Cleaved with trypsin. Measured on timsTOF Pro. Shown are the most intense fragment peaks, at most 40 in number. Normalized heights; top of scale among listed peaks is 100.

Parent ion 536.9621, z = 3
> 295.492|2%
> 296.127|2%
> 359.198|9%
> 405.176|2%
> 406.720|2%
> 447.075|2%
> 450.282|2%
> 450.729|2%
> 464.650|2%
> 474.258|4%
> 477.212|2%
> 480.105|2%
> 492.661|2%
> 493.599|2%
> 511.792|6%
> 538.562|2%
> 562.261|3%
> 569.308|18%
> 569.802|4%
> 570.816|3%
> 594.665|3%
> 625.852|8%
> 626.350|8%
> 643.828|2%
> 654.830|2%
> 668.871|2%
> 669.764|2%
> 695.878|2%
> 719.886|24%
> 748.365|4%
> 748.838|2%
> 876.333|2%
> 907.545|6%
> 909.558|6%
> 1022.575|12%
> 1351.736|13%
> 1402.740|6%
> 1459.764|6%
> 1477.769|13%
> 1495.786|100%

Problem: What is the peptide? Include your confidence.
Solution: IGSTIDDTISKFRR
ID confidence: 99%

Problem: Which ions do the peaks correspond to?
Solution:
| m/z | ion |
|---|---|
| 359.198 | b(4) |
| 511.792 | y(8)^2 |
| 569.308 | y(9)^2 |
| 625.852 | y(10)^2 |
| 626.350 | y(10)^2 iso1 |
| 719.886 | y(12)^2 |
| 907.545 | y(7) |
| 1022.575 | y(8) |
| 1351.736 | y(11) |
| 1477.769 | y(13)-H2O |
| 1495.786 | y(13) |